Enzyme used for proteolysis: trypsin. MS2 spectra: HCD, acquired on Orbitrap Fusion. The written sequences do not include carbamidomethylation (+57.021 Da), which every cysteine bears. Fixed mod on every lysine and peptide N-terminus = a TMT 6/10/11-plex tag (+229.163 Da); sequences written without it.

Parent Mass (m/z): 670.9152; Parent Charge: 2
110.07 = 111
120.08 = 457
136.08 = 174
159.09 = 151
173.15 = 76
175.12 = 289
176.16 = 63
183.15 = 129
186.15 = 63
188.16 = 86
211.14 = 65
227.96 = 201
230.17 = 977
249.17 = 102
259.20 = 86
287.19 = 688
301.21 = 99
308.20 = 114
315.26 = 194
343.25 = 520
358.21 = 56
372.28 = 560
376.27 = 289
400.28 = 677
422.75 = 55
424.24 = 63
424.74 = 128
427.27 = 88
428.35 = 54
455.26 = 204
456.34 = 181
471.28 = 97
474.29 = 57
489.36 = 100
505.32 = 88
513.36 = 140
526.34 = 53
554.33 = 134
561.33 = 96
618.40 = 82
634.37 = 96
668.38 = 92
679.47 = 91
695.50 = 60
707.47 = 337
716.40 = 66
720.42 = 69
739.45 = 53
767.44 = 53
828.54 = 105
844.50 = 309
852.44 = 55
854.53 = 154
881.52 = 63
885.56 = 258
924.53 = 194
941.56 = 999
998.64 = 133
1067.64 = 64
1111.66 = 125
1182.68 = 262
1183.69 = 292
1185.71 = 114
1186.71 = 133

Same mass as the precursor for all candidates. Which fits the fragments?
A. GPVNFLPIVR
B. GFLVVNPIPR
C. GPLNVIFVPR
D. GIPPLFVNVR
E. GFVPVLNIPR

Best fit: D
b and y ions matched in the spectrum: 3 for A, 2 for B, 4 for C, 11 for D and 2 for E.

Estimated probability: 99%
Peak assignments: 175.12 y1 | 634.37 y5 | 844.50 y7 | 422.75 y7++ | 941.56 y8 | 471.28 y8++ | 287.19 b1 | 400.28 b2 | 707.47 b5 | 854.53 b6 | 1067.64 b8 | 924.53 y8-NH3 | 259.20 a1 | 372.28 a2 | 679.47 a5 | 183.15 internal IP-CO | 211.14 internal IP | 308.20 internal IPP | 358.21 internal PLF | 455.26 internal PPLF | 554.33 internal PPLFV | 668.38 internal PPLFVN | 120.08 immonium F | 230.17 tag ion